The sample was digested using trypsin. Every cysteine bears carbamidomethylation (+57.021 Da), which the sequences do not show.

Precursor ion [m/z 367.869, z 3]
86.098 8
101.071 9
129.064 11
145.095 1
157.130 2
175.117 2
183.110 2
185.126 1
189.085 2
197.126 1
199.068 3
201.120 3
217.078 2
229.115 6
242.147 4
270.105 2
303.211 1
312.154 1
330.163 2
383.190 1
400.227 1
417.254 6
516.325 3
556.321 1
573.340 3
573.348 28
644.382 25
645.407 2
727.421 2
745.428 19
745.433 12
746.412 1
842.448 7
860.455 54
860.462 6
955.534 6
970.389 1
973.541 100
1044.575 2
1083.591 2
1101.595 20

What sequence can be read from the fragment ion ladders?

The neutral mass is 1100.585 Da for the 3+ precursor at m/z 367.869.

y ladder, starting at 19.018 for water plus a proton, read from the C-terminus:
y1 175.117: +156.099 = R
y2 303.211: +128.094 = K
y3 417.254: +114.043 = N
y4 516.325: +99.071 = V
y5 573.348: +57.023 = G
y6 644.382: +71.034 = A
y7 745.433: +101.051 = T
y8 860.455: +115.022 = D
y9 973.541: +113.086 = L/I
y10 1044.575: +71.034 = A
Between the last y ion and the whole peptide (MH+): 57.02 = G

b ions in order from the N-terminus, measured from a proton (1.007):
b 129.064: +128.057 = a gap that fits Q, or A + G (order open)
b 242.147: +113.083 = L/I

Spectrum assigned to GALDTAGVNKR (calc. 1100.594 Da). The masses do not tell L from I, so that choice is not read from the ladders.

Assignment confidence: 99%
Annotated peaks:
- y1, 175.117
- y2, 303.211
- y3, 417.254
- y4, 516.325
- y5, 573.348
- y6, 644.382
- y7, 745.433
- y8, 860.455
- y9, 973.541
- y10, 1044.575
- b2, 129.064
- b3, 242.147
- y3-NH3, 400.227
- y5-NH3, 556.321
- y7-H2O, 727.421
- y8-H2O, 842.448
- y9-H2O, 955.534
- a2, 101.071
- prec, 1101.595
- internal-AL, 185.126
- internal-LDT-H2O, 312.154
- internal-LDT, 330.163
- L/I immonium, 86.098